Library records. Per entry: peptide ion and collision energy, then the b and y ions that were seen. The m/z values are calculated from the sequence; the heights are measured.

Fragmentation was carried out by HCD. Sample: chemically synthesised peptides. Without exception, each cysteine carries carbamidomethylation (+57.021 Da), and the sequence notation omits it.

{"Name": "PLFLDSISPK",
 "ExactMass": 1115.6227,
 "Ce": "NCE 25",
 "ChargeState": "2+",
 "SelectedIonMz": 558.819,
 "masses": [147.11, 211.14, 244.17, 331.20, 358.21, 510.29, 531.31, 646.34, 759.42, 873.47, 906.49, 1019.58],
 "heights": [31, 90, 21, 10, 24, 16, 19, 25, 35, 12, 100, 24],
 "ann": ["y1", "b2", "y2", "y3", "b3", "y9^2+", "y5", "y6", "y7", "b8", "y8", "y9"]}

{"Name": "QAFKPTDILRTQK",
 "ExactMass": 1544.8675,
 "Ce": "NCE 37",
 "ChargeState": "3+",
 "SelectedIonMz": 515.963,
 "masses": [147.11, 200.10, 275.17, 323.21, 347.17, 376.22, 379.75, 437.26, 487.79, 532.32, 536.31, 600.36, 636.36, 645.40, 673.89, 700.39, 758.49, 873.52, 974.56, 1071.62],
 "heights": [57, 16, 4, 4, 9, 8, 26, 5, 10, 32, 100, 24, 6, 80, 4, 10, 48, 51, 44, 65],
 "ann": ["y1", "b2", "y2", "y5^2+", "b3", "y3", "y6^2+", "y7^2+", "y8^2+", "y4", "y9^2+", "y10^2+", "b11^2+", "y5", "y11^2+", "b12^2+", "y6", "y7", "y8", "y9"]}

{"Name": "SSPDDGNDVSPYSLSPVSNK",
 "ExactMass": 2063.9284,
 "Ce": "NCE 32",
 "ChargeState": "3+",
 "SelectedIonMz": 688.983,
 "masses": [147.11, 175.07, 261.16, 348.19, 544.31, 546.29, 589.81, 788.27, 831.46, 994.52, 1091.57, 1178.61],
 "heights": [41, 49, 28, 54, 44, 77, 26, 15, 100, 29, 86, 31],
 "ann": ["y1", "b2", "y2", "y3", "y5", "y10^2+", "y11^2+", "b8", "y8", "y9", "y10", "y11"]}

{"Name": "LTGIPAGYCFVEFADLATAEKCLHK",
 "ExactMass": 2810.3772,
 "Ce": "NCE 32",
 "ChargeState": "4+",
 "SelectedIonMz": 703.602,
 "masses": [147.11, 215.14, 272.16, 284.17, 385.24, 397.26, 443.23, 493.76, 501.93, 529.28, 553.33, 557.29, 585.82, 610.36, 643.33, 678.85, 680.33, 685.38, 752.38, 773.42, 809.72, 814.42, 816.91, 866.44, 885.46, 933.45, 939.97, 986.51, 1019.99, 1057.55, 1080.52, 1101.52, 1130.03, 1165.55, 1170.63, 1179.59, 1214.08, 1285.66, 1308.63, 1356.69, 1503.76, 1632.81],
 "heights": [9, 33, 37, 21, 35, 6, 3, 12, 2, 12, 4, 14, 21, 22, 33, 47, 6, 19, 74, 17, 34, 16, 100, 54, 20, 25, 31, 46, 13, 34, 21, 3, 12, 7, 10, 4, 2, 11, 3, 8, 4, 2],
 "ann": ["y1", "b2", "b3", "y2", "b4", "y3", "y7^2+", "y8^2+", "y13^3+", "y9^2+", "b6", "y4", "y10^2+", "b7", "y11^2+", "y12^2+", "y17^3+", "y5", "y13^2+", "b8", "y21^3+", "y6", "y14^2+", "y15^2+", "y7", "b9", "y16^2+", "y8", "y17^2+", "y9", "b10", "y18^2+", "y19^2+", "y20^2+", "y10", "b11", "y21^2+", "y11", "b12", "y12", "y13", "y14"]}

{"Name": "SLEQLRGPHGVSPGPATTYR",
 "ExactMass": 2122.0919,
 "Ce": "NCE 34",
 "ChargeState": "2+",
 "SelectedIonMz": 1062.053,
 "masses": [175.12, 201.12, 330.17, 338.18, 439.23, 458.22, 538.29, 540.28, 571.31, 587.82, 631.34, 698.85, 708.37, 708.37, 727.41, 765.39, 776.90, 784.43, 792.42, 833.44, 842.94, 862.44, 897.47, 949.47, 962.00, 1018.54, 1018.54, 1048.54, 1075.56, 1105.56, 1174.63, 1242.62, 1261.66, 1339.68, 1396.70, 1415.74, 1948.99],
 "heights": [58, 14, 15, 18, 10, 17, 11, 8, 10, 7, 13, 14, 24, 24, 52, 14, 12, 16, 12, 11, 9, 78, 100, 55, 8, 37, 37, 19, 11, 42, 33, 10, 36, 29, 96, 10, 10],
 "ann": ["y1", "b2", "b3", "y2", "y3", "b4", "b10^2+", "y4", "b5", "b11^2+", "b12^2+", "y14^2+", "y6", "b14^2+", "b6", "y7", "y15^2+", "b7", "b16^2+", "y16^2+", "b17^2+", "y8", "y17^2+", "y9", "y18^2+", "y19^2+", "b9", "y10", "b10", "y11", "b11", "y12", "b12", "y13", "y14", "b14", "b19"]}

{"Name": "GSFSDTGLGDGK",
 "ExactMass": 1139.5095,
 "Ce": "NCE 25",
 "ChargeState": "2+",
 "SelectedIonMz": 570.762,
 "masses": [145.06, 147.11, 204.13, 292.13, 319.16, 376.18, 379.16, 381.69, 425.20, 489.27, 494.19, 498.74, 542.25, 546.29, 595.24, 647.34, 652.26, 762.36, 765.34, 822.36, 849.39, 937.39, 994.41, 996.46],
 "heights": [12, 2, 17, 9, 6, 26, 13, 1, 1, 7, 6, 71, 4, 32, 6, 37, 2, 54, 4, 1, 100, 2, 1, 18],
 "ann": ["b2", "y1", "y2", "b3", "y3", "y4", "b4", "y8^2+", "y9^2+", "y5", "b5", "y10^2+", "y11^2+", "y6", "b6", "y7", "b7", "y8", "b8", "b9", "y9", "b10", "b11", "y10"]}